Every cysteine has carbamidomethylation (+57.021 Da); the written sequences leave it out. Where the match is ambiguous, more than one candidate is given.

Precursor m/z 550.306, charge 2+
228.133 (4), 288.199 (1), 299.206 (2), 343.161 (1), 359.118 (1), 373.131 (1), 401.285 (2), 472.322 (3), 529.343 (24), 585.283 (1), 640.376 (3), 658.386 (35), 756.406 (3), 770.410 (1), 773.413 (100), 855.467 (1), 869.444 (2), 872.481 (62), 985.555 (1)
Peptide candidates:
1) GGIVDEGALLR [99%]
Chemical formula: C47H82N14O16; Theoretical neutral mass: 1098.6033 Da; Cleavages seen: 8 of 10; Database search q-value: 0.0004; Organism: Mus musculus; Precursor neutral mass: 1098.597 Da
Peak labels:
ion	m/z
b3	228.133
y2	288.199
int. DEGA	373.131
y3	401.285
y4	472.322
y5	529.343
y6-H2O	640.376
y6	658.386
y7	773.413
y8	872.481
y9	985.555

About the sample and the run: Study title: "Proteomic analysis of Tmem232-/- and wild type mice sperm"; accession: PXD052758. Taxonomy: Mus musculus. Recorded for this sample: material: sperm from caudal epididymis; time: 8 weeks old; multiplexed genotypes: Tmem232 knockout and wild type. Digestion protease: trypsin. The experiment used timsTOF Pro as its mass spectrometer. These are deconvoluted peaks, so an ion of higher charge, the precursor included, can appear at its 1+ m/z.